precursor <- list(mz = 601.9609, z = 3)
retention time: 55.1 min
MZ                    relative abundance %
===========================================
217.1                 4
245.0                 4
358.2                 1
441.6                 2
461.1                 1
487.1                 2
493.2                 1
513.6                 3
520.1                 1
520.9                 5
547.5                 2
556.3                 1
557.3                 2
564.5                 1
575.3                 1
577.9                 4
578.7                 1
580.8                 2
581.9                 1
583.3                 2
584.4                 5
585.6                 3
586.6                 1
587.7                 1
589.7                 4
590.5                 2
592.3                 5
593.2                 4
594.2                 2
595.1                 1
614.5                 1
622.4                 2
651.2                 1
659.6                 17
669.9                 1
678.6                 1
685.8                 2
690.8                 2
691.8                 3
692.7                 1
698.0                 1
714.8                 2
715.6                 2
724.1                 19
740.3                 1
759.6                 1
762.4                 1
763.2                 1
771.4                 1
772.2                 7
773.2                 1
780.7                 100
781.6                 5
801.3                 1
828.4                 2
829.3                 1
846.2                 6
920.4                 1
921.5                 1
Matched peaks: 780.7 is y12++, 724.1 is y11++, 659.6 is y10++, 846.2 is y13++, 245.0 is b2, 577.9 is y9++
Leading candidate: LMLEYEKFQEMQSK
Confidence: very strong
Theoretical neutral mass: 1802.8583 Da; Share of listed intensity explained: 58%; Backbone bonds with an ion: 5 of 13; Observed mass: 1802.861 Da; Residues the ladder does not order: E6-K14

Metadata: organism=Magallana gigas. Peptides were produced with trypsin as the protease. Fragmentation: CID. MS2 resolution: low (0.5 m/z tolerance).